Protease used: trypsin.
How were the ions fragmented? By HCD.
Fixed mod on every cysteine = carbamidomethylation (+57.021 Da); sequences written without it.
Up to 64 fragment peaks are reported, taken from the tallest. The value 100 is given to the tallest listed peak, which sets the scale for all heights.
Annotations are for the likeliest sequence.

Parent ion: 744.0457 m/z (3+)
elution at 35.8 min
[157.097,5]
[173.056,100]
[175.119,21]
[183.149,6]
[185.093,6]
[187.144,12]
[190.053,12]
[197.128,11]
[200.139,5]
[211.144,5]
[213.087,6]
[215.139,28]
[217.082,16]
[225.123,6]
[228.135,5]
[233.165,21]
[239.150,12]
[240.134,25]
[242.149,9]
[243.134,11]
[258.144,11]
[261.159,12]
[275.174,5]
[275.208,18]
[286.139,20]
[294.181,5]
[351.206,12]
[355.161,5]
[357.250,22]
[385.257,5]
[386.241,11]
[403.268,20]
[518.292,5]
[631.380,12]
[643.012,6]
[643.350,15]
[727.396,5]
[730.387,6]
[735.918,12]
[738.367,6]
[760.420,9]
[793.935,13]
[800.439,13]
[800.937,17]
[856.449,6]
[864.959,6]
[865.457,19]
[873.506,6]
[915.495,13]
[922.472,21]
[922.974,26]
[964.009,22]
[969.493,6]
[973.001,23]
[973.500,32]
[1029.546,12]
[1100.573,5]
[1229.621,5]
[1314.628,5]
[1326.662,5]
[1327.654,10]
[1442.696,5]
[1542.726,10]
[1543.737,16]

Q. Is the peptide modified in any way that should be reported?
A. Yes. Modification(s): carbamylation on the N-terminus.

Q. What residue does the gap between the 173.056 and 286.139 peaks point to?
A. A gap of 113.083 fits leucine or isoleucine (L/I), residue mass 113.084.

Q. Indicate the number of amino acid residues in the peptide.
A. Its length is 18 residues.

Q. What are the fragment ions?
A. y2 (275.208); y3 (403.268); y4 (518.292); y5 (631.380); y6 (760.420); y7 (873.506); y12++ (735.918); y13++ (800.439); y14++ (864.959); y15++ (922.472); y16++ (973.001); y17++ (1029.546); b1 (173.056); b2 (286.139); y3-H2O (385.257); y3-NH3 (386.241); y12-NH3++ (727.396); y14-NH3++ (856.449); a2 (258.144); parent-NH3+++ (738.367); internal LT-CO (187.144); internal LT-H2O (197.128); internal LT (215.139); internal TD (217.082); internal LE-H2O (225.123); internal LQ (242.149); internal LE (243.134); y13++ iso1 (800.937); y15++ iso1 (922.974); y16++ iso1 (973.500)

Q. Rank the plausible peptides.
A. (carb)-ELTDEEAERLQLEIDQKK, 0.99